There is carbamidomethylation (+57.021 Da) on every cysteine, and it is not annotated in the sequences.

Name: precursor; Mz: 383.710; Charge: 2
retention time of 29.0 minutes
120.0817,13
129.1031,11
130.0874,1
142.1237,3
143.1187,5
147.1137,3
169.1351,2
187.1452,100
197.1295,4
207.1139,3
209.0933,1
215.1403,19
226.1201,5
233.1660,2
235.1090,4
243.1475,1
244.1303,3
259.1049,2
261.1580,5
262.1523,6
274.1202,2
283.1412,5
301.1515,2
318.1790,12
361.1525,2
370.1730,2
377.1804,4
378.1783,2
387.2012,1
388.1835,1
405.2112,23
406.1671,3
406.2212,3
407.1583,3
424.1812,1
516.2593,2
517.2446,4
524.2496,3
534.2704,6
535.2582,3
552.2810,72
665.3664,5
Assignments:
147.1137: y1 +K
261.1580: y2 +N
318.1790: y3 +G
405.2112: y4 +S
552.2810: y5 +F
665.3664: y6 +L
215.1403: b2 +TL
129.1031: y1-18
130.0874: y1-17
243.1475: y2-18
244.1303: y2-17
301.1515: y3-17
387.2012: y4-18
388.1835: y4-17
534.2704: y5-18
535.2582: y5-17
197.1295: b2-18
187.1452: a2
207.1139: int. FS-28
235.1090: int. FS
259.1049: int. SGN
120.0817: imm. F
Candidate peptides:
- TLFSGNK, 99%
PTMs: none
Molecular formula: C34H55N9O11
Calculated mass: 765.4021 Da
Explained intensity: 83%
Cleavages seen: 6 of 6
Measured neutral mass: 765.405 Da
Residues whose order the peaks leave open: none

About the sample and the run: Sample from Homo sapiens. Fragment ions were generated by HCD.